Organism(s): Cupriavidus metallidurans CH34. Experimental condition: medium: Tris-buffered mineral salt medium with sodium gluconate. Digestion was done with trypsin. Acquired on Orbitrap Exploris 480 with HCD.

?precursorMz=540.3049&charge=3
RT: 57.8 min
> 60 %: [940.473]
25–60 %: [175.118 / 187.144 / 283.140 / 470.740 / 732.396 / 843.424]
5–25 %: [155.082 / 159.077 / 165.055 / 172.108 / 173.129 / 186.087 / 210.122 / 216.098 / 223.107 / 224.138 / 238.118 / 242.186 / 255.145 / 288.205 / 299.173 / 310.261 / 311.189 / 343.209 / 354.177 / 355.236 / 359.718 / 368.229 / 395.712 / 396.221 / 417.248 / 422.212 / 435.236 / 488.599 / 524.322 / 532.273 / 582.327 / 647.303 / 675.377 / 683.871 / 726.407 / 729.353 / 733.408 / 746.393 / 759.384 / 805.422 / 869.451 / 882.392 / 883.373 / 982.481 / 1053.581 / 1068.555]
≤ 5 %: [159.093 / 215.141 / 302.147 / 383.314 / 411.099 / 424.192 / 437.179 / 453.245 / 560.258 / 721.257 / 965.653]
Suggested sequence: (cam)-PQAVIAIHGGAGTITR
Match confidence: more likely than not, 80%
Close rivals: none found
Precursor neutral mass: 1617.893 Da
What each peak is:
175.118: y1
675.377: y7
732.396: y8
869.451: y9
435.236: y9^2
1053.581: y11
155.082: b1
283.140: b2
354.177: b3
453.245: b4
255.145: a2
186.087: int GGA
299.173: int QAV
355.236: int AVIA